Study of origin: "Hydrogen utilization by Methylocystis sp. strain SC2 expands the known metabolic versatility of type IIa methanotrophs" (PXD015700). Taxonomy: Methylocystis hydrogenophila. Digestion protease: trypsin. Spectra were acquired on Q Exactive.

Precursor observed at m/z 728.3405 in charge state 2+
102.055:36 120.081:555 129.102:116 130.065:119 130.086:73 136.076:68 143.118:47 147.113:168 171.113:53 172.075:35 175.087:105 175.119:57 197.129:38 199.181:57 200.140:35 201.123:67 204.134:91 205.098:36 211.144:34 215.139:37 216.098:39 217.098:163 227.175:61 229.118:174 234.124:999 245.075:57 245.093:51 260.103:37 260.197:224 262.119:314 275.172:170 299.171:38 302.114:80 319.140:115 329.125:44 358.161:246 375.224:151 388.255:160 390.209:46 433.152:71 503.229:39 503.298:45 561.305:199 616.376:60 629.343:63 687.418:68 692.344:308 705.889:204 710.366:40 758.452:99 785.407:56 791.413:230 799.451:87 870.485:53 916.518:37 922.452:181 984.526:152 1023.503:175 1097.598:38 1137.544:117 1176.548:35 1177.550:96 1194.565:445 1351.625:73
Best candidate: NFGNTMVMWDLK - 99%
Mods: none | Theoretical neutral mass: 1454.6686 Da | Mass error: -1.5 ppm | Backbone bonds with an ion: 10 of 11 | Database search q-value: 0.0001 | Measured neutral mass: 1454.666 Da | Order not fixed by the main ion series: N1-F2
Peak labels: imm F = 120.081, y1-H2O+ = 129.102, y1-NH3+ = 130.086, y1+ = 147.113, int(DL-CO) = 201.123, int(FG) = 205.098, int(NT) = 216.098, int(DL) = 229.118, a2+ = 234.124, b2-NH3+ = 245.093, y2+ = 260.197, b2+ = 262.119, b3-NH3+ = 302.114, b3+ = 319.140, y3+ = 375.224, int(MWD) = 433.152, y4+ = 561.305, y5+ = 692.344, y6+ = 791.413, y7+ = 922.452, y8+ = 1023.503, y9+ = 1137.544, y10-H2O+ = 1176.548, y10+ = 1194.565